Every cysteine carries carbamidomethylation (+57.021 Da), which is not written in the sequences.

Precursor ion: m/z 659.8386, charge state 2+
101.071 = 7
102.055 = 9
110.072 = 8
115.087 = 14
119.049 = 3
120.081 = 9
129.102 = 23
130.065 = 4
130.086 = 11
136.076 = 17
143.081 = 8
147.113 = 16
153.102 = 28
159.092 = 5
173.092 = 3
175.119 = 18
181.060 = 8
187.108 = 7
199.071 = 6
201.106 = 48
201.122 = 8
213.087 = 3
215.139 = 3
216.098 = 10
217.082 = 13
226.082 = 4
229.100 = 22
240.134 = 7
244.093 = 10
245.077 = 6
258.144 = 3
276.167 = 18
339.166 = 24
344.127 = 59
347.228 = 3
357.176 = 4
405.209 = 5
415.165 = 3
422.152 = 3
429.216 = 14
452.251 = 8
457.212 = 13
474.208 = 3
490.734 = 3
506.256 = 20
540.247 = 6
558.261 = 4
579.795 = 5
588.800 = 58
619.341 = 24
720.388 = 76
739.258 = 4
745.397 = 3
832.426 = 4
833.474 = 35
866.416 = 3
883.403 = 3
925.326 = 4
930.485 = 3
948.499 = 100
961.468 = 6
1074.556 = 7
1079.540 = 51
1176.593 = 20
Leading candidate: AAPMDITLTETR (almost certain, 99%)
Intensity explained: 66%; Bonds covered: 10 of 11
Peak labels:
101.071 = 7 "unassigned"
102.055 = 9 "imm E"
110.072 = 8 "unassigned"
115.087 = 14 "a2"
119.049 = 3 "unassigned"
120.081 = 9 "unassigned"
129.102 = 23 "unassigned"
130.065 = 4 "unassigned"
130.086 = 11 "unassigned"
136.076 = 17 "unassigned"
143.081 = 8 "b2"
147.113 = 16 "unassigned"
153.102 = 28 "unassigned"
159.092 = 5 "unassigned"
173.092 = 3 "unassigned"
175.119 = 18 "y1"
181.060 = 8 "unassigned"
187.108 = 7 "unassigned"
199.071 = 6 "unassigned"
201.106 = 48 "internal-PM-CO"
201.122 = 8 "unassigned"
213.087 = 3 "unassigned"
215.139 = 3 "internal-IT"
216.098 = 10 "unassigned"
217.082 = 13 "unassigned"
226.082 = 4 "unassigned"
229.100 = 22 "internal-PM"
240.134 = 7 "b3"
244.093 = 10 "unassigned"
245.077 = 6 "unassigned"
258.144 = 3 "unassigned"
276.167 = 18 "y2"
339.166 = 24 "unassigned"
344.127 = 59 "internal-PMD"
347.228 = 3 "unassigned"
357.176 = 4 "unassigned"
405.209 = 5 "y3"
415.165 = 3 "internal-APMD"
422.152 = 3 "unassigned"
429.216 = 14 "unassigned"
452.251 = 8 "unassigned"
457.212 = 13 "internal-PMDI"
474.208 = 3 "unassigned"
490.734 = 3 "unassigned"
506.256 = 20 "y4"
540.247 = 6 "unassigned"
558.261 = 4 "internal-PMDIT"
579.795 = 5 "y10-H2O 2+"
588.800 = 58 "y10 2+"
619.341 = 24 "y5"
720.388 = 76 "y6"
739.258 = 4 "unassigned"
745.397 = 3 "unassigned"
832.426 = 4 "unassigned"
833.474 = 35 "y7"
866.416 = 3 "unassigned"
883.403 = 3 "unassigned"
925.326 = 4 "unassigned"
930.485 = 3 "y8-H2O"
948.499 = 100 "y8"
961.468 = 6 "unassigned"
1074.556 = 7 "unassigned"
1079.540 = 51 "y9"
1176.593 = 20 "y10"

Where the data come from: The analysed material came from Homo sapiens. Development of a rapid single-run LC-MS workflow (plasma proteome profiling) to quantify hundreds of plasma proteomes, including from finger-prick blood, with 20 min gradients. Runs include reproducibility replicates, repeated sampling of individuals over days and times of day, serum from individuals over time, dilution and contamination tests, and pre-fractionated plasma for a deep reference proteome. Fragmentation type: HCD.